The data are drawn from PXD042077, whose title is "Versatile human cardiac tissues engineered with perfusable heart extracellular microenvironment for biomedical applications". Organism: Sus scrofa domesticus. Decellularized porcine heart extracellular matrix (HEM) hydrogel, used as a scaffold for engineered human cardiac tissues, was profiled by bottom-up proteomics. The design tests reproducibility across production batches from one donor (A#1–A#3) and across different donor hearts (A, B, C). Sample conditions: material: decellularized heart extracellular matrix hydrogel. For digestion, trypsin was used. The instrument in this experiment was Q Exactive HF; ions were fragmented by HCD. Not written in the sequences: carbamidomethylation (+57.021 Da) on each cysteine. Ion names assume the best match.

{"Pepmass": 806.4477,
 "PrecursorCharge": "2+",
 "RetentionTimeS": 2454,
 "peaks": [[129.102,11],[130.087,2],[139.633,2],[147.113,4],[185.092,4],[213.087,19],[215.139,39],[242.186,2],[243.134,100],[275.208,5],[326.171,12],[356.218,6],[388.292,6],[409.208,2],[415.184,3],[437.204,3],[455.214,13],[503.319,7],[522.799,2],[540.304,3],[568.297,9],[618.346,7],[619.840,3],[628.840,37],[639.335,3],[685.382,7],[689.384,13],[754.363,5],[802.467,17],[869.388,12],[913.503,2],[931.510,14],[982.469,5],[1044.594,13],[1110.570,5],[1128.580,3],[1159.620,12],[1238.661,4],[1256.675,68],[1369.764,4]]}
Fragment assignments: [(147.113, "y1"), (275.208, "y2"), (388.292, "y3"), (503.319, "y4"), (618.346, "y5"), (689.384, "y6"), (802.467, "y7"), (931.510, "y8"), (1044.594, "y9"), (522.799, "y9 2+"), (1159.620, "y10"), (1256.675, "y11"), (628.840, "y11 2+"), (1369.764, "y12"), (685.382, "y12 2+"), (243.134, "b2"), (356.218, "b3"), (568.297, "b5"), (129.102, "y1-H2O"), (130.087, "y1-NH3"), (913.503, "y8-H2O"), (1238.661, "y11-H2O"), (619.840, "y11-H2O 2+"), (215.139, "a2"), (540.304, "a5"), (185.092, "int PD-CO"), (213.087, "int PD"), (242.186, "int LK"), (326.171, "int IPD"), (415.184, "int LADD"), (455.214, "int EIPD"), (639.335, "int PDLELA")]
Putative peptide: LEIPDLELADDLKK, probability 99%
Calculated monoisotopic mass: 1610.8767 Da
Share of listed intensity explained: 92%
Precursor neutral mass: 1610.881 Da
Residues the ladder does not order: L1-E2